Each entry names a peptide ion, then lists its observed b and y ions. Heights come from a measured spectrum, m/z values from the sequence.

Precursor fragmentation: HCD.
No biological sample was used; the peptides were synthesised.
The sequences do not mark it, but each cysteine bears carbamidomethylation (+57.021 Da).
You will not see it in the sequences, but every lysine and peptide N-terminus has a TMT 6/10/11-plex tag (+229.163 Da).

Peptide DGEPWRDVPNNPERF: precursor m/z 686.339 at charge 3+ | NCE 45
166.086 9 y1+
226.119 5 y3++
322.187 17 y2+
345.197 35 b1+
402.219 25 b2+
451.230 2 y3+
485.751 5 b6++
531.261 100 b3+
543.264 40 b7++
544.262 3 y9++
548.283 12 y4+
592.799 7 b8++
628.314 13 b4+
641.325 2 b9++
662.326 4 y5+
698.346 10 b10++
755.368 6 b11++
763.879 3 y12++
776.369 5 y6+
814.393 6 b5+
856.911 1 y14++
868.416 1 b13++
873.421 17 y7+
972.490 8 y8+
1085.521 2 b7+
1087.517 3 y9+

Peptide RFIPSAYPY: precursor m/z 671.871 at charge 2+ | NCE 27
182.081 1 y1+
279.134 91 y2+
386.271 1 b1+
415.758 1 b5++
442.197 7 y3+
451.276 12 b6++
532.808 50 b7++
581.335 12 b8++
646.424 8 b3+
697.319 5 y6+
830.509 2 b5+
901.546 24 b6+
1064.609 100 b7+

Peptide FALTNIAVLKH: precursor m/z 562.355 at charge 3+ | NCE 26
156.077 68 y1+
257.171 11 y2++
313.713 26 y3++
363.247 26 y4++
398.766 16 y5++
513.335 47 y2+
561.360 11 b3+
626.419 42 y3+
662.407 5 b4+
725.487 32 y4+
765.495 100 b10++
776.450 53 b5+
796.524 21 y5+
889.534 11 b6+
960.572 16 b7+
1059.640 11 b8+

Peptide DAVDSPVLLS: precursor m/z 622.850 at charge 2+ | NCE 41
106.050 1 y1+
219.134 6 y2+
345.197 13 b1+
416.234 18 b2+
515.303 26 b3+
630.330 74 b4+
717.362 100 b5+
814.414 22 b6+
913.483 51 b7+
1026.567 5 b8+

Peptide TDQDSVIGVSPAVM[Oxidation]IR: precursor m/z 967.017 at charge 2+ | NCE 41
175.119 65 y1+
288.203 22 y2+
331.218 25 b1+
446.245 100 b2+
574.303 16 b3+
689.330 91 b4+
776.362 64 b5+
875.431 58 b6+
988.515 27 b7+
1045.536 38 b8+
1144.605 14 b9+
1231.637 9 b10+
1399.727 2 b12+

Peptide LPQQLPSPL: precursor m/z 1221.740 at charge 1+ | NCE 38
229.155 43 y2+
316.187 6 y3+
343.254 100 b1+
413.239 9 y4+
440.307 8 b2+
526.324 3 y5+
568.366 31 b3+
696.424 73 b4+
809.508 19 b5+
879.493 1 y8+
993.593 2 b7+

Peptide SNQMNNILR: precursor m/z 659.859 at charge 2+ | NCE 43
175.119 100 y1+
288.203 17 y2+
317.202 19 b1+
401.287 9 y3+
431.245 24 b2+
515.330 10 y4+
559.304 62 b3+
629.373 10 y5+
690.344 26 b4+
760.413 6 y6+
804.387 31 b5+
888.472 6 y7+
918.430 52 b6+
1002.515 9 y8+
1031.514 6 b7+
1144.598 12 b8+

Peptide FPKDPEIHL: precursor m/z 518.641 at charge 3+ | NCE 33
269.161 34 y2+
377.239 5 b1+
382.245 8 y3+
416.278 1 b3++
473.792 100 b4++
474.291 42 b2+
522.318 3 b5++
586.839 92 b6++
589.343 2 y8++
608.340 14 y5+
643.381 71 b7++
711.911 2 b8++

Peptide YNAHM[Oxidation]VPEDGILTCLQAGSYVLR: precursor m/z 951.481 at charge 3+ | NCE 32
175.119 12 y1+
288.203 5 y2+
358.190 42 b4++
387.271 4 y3+
431.708 100 b5++
481.242 42 b6++
507.276 3 b2+
578.314 15 b3+
594.289 7 b8++
637.367 3 y5+
651.803 18 b9++
680.314 43 b10++
690.869 7 y12++
694.388 24 y6+
715.372 22 b4+
736.856 28 b11++
765.425 30 y7+
793.398 16 b12++
843.922 6 b13++
862.408 24 b5+
893.484 32 y8+
946.483 14 y17++
961.476 41 b6+
1006.568 20 y9+
1166.599 20 y10+
1267.646 30 y11+
1380.730 22 y12+
1550.836 3 y14+
1891.958 3 y17+

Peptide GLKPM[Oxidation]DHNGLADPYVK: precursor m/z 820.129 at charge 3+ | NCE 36
287.192 2 b1+
368.234 2 y4++
376.276 36 y1+
379.270 7 b3++
400.276 4 b2+
475.344 15 y2+
558.828 14 b6++
627.357 4 b7++
638.407 8 y3+
671.869 2 y10++
684.379 6 b8++
712.890 5 b9++
735.460 100 y4+
757.534 9 b3+
769.432 7 b10++
804.950 2 b11++
850.487 11 y5+
862.464 13 b12++
921.524 9 y6+
1034.608 3 y7+
1091.630 8 y8+
1116.649 2 b6+
1205.673 5 y9+
1342.732 5 y10+

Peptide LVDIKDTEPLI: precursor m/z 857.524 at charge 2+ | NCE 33
245.186 3 y2+
342.239 14 y3+
343.254 16 b1+
442.323 7 b2+
514.349 7 b5++
557.350 22 b3+
571.863 47 b6++
622.387 13 b7++
670.434 3 b4+
686.400 6 y10++
686.908 100 b8++
735.434 17 b9++
791.976 51 b10++
1044.614 3 y7+
1142.719 4 b6+
1157.698 10 y8+
1243.766 2 b7+
1272.725 5 y9+
1371.793 6 y10+
1372.809 14 b8+